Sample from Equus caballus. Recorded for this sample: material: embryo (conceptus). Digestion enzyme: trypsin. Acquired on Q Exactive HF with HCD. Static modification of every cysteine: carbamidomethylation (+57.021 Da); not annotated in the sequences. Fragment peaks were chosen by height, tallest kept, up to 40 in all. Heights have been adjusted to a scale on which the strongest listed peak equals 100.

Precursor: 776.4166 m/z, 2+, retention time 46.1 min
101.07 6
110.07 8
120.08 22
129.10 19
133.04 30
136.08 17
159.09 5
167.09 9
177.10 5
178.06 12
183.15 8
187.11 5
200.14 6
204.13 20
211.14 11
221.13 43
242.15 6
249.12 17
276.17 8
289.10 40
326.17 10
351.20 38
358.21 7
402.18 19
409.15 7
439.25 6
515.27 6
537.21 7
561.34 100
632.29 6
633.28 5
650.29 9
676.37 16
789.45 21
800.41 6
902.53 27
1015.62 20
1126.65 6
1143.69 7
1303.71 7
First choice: not identified